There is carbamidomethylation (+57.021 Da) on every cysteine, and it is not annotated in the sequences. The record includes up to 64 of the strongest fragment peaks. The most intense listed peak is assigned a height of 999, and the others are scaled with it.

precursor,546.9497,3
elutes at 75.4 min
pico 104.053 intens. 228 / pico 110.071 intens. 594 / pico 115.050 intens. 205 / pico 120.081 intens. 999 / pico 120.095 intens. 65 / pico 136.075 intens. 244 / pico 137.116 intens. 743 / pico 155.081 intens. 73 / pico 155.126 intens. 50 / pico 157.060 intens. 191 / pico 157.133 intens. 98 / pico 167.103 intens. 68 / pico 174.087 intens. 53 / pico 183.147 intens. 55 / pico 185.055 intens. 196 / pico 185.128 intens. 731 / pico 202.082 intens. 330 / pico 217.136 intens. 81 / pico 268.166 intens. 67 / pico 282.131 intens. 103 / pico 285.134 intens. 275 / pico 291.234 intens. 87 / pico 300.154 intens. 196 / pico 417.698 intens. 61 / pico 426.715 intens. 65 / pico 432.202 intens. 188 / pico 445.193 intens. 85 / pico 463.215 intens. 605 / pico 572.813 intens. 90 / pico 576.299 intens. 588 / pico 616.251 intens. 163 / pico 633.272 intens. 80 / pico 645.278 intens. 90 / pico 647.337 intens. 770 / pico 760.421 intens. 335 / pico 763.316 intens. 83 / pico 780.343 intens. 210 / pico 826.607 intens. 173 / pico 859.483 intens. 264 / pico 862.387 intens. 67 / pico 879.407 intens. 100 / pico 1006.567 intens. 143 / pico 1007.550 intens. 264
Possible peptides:
* SNFFHFVLALYDR[+10.0083]	confident
Modifications: a heavy SILAC label on R13 | Calculated monoisotopic mass: 1637.8230 Da | Explained intensity: 71% | Backbone bonds with an ion: 9 of 12 | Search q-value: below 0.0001 | Neutral mass: 1637.827 Da | Order not fixed by the main ion series: S1-N2, F3-H5
Explained peaks:
pico 104.053 intens. 228 (?) / pico 110.071 intens. 594 (H immonium) / pico 115.050 intens. 205 (?) / pico 120.081 intens. 999 (F immonium) / pico 120.095 intens. 65 (?) / pico 136.075 intens. 244 (Y immonium) / pico 137.116 intens. 743 (?) / pico 155.081 intens. 73 (?) / pico 155.126 intens. 50 (?) / pico 157.060 intens. 191 (?) / pico 157.133 intens. 98 (?) / pico 167.103 intens. 68 (?) / pico 174.087 intens. 53 (a2) / pico 183.147 intens. 55 (?) / pico 185.055 intens. 196 (b2-NH3) / pico 185.128 intens. 731 (y1) / pico 202.082 intens. 330 (b2) / pico 217.136 intens. 81 (?) / pico 268.166 intens. 67 (?) / pico 282.131 intens. 103 (?) / pico 285.134 intens. 275 (int(FH)) / pico 291.234 intens. 87 (?) / pico 300.154 intens. 196 (y2) / pico 417.698 intens. 61 (?) / pico 426.715 intens. 65 (?) / pico 432.202 intens. 188 (int(FFH)) / pico 445.193 intens. 85 (?) / pico 463.215 intens. 605 (y3) / pico 572.813 intens. 90 (?) / pico 576.299 intens. 588 (y4) / pico 616.251 intens. 163 (b5-NH3) / pico 633.272 intens. 80 (b5) / pico 645.278 intens. 90 (?) / pico 647.337 intens. 770 (y5) / pico 760.421 intens. 335 (y6) / pico 763.316 intens. 83 (b6-NH3) / pico 780.343 intens. 210 (b6) / pico 826.607 intens. 173 (?) / pico 859.483 intens. 264 (y7) / pico 862.387 intens. 67 (b7-NH3) / pico 879.407 intens. 100 (b7) / pico 1006.567 intens. 143 (y8) / pico 1007.550 intens. 264 (?)

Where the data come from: The origin of the sample is Homo sapiens. Experimental condition: strain: HEK293T; material: nuclear extract pull-down; extract: mononucleosome pull-down, in-gel digest; bait: H2AK119ub1 mononucleosome and unmodified H2A mononucleosome mixed. Proteolysis was carried out with trypsin. Acquisition details: instrument Q Exactive, fragmentation HCD.